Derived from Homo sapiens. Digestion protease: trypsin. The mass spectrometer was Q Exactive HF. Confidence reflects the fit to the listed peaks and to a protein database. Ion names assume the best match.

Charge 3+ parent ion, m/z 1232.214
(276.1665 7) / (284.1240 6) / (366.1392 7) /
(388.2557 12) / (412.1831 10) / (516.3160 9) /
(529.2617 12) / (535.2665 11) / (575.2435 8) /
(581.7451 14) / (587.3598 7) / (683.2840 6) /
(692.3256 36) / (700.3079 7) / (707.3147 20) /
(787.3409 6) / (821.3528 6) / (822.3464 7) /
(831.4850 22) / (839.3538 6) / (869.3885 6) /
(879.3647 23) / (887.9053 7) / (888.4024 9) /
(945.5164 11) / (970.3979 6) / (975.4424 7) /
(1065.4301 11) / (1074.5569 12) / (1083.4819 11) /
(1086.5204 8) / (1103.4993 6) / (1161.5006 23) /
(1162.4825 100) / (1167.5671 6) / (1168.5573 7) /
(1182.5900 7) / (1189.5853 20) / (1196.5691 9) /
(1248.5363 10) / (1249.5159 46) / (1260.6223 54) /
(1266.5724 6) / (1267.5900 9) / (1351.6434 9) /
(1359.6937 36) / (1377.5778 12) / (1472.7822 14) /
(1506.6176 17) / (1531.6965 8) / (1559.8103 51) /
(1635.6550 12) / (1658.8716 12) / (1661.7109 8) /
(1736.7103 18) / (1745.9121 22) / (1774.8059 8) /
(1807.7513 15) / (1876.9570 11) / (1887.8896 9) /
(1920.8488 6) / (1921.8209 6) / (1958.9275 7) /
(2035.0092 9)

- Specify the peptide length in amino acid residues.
  Length: 33 residues.

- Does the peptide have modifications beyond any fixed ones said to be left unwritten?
  Yes, deamidation on N29 and carbamidomethylation on C30.

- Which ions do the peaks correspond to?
  276.1665: y2 | 535.2665: y4 | 707.3147: y6 | 822.3464: y7 | 879.3647: y8 | 1065.4301: y10 | 1162.4825: y11 | 581.7451: y11^2 | 1249.5159: y12 | 1377.5778: y13 | 1506.6176: y14 | 1635.6550: y15 | 1736.7103: y16 | 1807.7513: y17 | 1920.8488: y18 | 529.2617: b5 | 692.3256: b6 | 975.4424: b9 | 1103.4993: b10 | 1266.5724: b11 | 1661.7109: b14 | 1774.8059: b15 | 887.9053: b15^2 | 1887.8896: b16 | 1958.9275: b17 | 412.1831: b4-H2O | 284.1240: internal-PGE | 575.2435: internal-PGEQY | 888.4024: b15^2 13C

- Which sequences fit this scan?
  ADDKVYPGEQYTYMLLATEEQSPGEGDGN[Deamidated]C[Carbamidomethyl]VTR (0.95)

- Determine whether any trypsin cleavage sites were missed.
  1, C-terminal to K4.

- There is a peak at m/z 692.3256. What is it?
  You are looking at b6 at m/z 692.3256, which corresponds to the first 6 residues (ADDKVY), charge 1+.

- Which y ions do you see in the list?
  y2, y4, y6, y7, y8, y10, y11, y12, y13, y14, y15, y16, y17 and y18.